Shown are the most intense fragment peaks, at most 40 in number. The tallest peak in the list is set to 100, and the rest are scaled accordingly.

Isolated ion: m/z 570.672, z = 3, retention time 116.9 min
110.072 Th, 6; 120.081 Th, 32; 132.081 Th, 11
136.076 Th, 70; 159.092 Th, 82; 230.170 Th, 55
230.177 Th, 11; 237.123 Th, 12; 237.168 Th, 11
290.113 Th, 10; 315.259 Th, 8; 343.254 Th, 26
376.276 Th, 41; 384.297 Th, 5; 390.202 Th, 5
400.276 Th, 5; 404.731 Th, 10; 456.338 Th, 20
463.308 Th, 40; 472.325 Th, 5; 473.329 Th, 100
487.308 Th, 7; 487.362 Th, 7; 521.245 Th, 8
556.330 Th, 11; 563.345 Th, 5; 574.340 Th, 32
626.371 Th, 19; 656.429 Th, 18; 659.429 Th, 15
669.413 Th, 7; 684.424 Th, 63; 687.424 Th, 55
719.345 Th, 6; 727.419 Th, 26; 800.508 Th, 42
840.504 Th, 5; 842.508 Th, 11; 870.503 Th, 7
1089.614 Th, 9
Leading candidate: (tmt)-LLNNWLTYSK(tmt) (secure, 99%)
Formula: C75[13C]8H130N16[15N]2O20; Theoretical neutral mass: 1708.9918 Da; Bonds covered: 8 of 9; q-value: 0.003; Protein match: Serine/threonine-protein phosphatase 1 regulatory subunit 10 (PPP1R10, Q96QC0); Precursor neutral mass: 1708.994 Da; Order not fixed by the main ion series: none
Explained peaks: 159.09 -> immonium W, 136.08 -> immonium Y, 684.42 -> b4, 230.17 -> cleaved tag, 376.28 -> y1, 463.31 -> y2, 343.25 -> b1, 727.42 -> y4, 456.34 -> b2, 626.37 -> y3, 656.43 -> a4, 842.51 -> a5, 315.26 -> a1, 870.50 -> b5, 840.50 -> y5

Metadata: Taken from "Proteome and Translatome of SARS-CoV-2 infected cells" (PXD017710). The sample material stems from Homo sapiens. Recorded for this sample: run type: fraction series; material: cells; fraction: 8. Cleaved with trypsin. Peptides were fragmented with HCD and the spectra were recorded on Q Exactive HF.